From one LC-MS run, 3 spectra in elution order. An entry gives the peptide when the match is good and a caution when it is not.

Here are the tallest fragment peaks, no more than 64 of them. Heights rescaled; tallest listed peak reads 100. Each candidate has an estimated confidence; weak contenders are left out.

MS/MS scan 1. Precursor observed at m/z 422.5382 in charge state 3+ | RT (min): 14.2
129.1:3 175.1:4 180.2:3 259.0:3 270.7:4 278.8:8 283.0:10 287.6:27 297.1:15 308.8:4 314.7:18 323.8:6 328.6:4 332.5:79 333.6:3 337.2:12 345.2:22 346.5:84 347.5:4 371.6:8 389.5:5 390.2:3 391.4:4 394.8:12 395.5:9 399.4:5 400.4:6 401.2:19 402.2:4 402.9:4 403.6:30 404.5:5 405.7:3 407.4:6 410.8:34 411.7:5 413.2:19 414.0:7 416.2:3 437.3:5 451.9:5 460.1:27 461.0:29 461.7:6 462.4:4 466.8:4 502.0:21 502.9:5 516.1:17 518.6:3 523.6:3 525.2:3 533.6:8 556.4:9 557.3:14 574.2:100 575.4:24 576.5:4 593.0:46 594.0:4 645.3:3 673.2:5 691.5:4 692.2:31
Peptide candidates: {"DETNGGVVATM(ox)R": "65%"}
Neutral mass: 1264.593 Da
Identified fragments: 175.1 (y1+), 287.6 (b6++), 297.1 (y5++), 337.2 (b7++), 346.5 (y6++), 394.8 (y8-H2O++), 403.6 (y8++), 413.2 (b9-H2O++), 460.1 (b4+), 461.0 (y9++), 574.2 (b6+), 575.4 (b6+ M+1), 593.0 (y5+), 594.0 (y5+ M+1), 673.2 (b7+), 692.2 (y6+)

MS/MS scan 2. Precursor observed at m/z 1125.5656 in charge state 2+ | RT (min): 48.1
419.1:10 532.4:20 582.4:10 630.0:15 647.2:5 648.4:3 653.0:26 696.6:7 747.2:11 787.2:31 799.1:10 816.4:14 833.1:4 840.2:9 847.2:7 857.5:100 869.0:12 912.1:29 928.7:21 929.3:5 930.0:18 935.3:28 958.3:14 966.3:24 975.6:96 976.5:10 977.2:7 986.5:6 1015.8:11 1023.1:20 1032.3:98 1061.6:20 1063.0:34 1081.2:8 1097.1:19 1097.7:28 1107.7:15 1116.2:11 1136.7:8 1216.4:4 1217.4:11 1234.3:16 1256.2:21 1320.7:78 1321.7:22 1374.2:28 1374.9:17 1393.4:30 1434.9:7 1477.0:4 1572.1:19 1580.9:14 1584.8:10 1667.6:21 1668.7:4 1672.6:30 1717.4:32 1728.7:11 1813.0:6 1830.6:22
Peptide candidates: {"DALPNASFIGFTGTPIDLEDR selected as M+1": "99%"}
Neutral mass: 2249.117 Da (M+1 peak)
Identified fragments: 419.1 (y3+), 532.4 (y4+), 582.4 (b6+), 647.2 (y5+), 816.4 (b8+), 840.2 (y7-NH3+), 857.5 (y7+), 929.3 (b9+), 958.3 (y8+), 975.6 (y18++), 986.5 (b10+), 1023.1 (y19-H2O++), 1032.3 (y19++), 1116.2 (prec-H2O++), 1216.4 (b12-H2O+), 1217.4 (b12-NH3+), 1320.7 (y12+), 1321.7 (y12+ M+1), 1580.9 (y14+), 1584.8 (b16-H2O+), 1667.6 (y15+), 1668.7 (y15+ M+1), 1813.0 (b18-H2O+)

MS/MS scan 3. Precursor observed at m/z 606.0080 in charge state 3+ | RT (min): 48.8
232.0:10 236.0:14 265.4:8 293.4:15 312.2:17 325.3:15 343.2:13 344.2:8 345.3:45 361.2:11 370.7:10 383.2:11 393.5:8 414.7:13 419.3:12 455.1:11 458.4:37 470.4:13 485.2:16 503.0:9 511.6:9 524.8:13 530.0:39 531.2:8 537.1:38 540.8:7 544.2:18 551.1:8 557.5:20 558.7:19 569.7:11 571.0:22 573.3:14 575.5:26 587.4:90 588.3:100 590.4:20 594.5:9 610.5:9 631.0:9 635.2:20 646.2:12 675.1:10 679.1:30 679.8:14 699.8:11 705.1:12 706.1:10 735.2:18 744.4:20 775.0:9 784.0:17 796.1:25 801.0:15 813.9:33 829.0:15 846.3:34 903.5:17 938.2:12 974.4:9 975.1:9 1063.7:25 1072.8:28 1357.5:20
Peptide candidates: {"VDIPSYEVAVGQVIGLR selected as M+1": "99%"}
Neutral mass: 1815.002 Da (M+1 peak)
Identified fragments: 345.3 (y3+), 458.4 (y4+), 537.1 (b10++), 557.5 (y5+), 571.0 (y11++), 744.4 (y14++), 801.0 (y15++), 903.5 (b8+)

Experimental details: The sample was obtained from Trichococcus patagoniensis. Cells lysed by French press; 40 µg protein run briefly on SDS gel, Coomassie stained, reduced and carbamidomethylated, cut into 4 slices, in-gel trypsin digestion; nanoLC–LTQ-Orbitrap XL MS/MS. The sample: strain: DSM 18806T; material: cells; treatment: growth at 30 °C; extract: French press lysate, in-gel tryptic digest; fraction: gel slice d. Cleavage enzyme: trypsin. Fragmented using CID. Fragment tolerance: 0.5 m/z.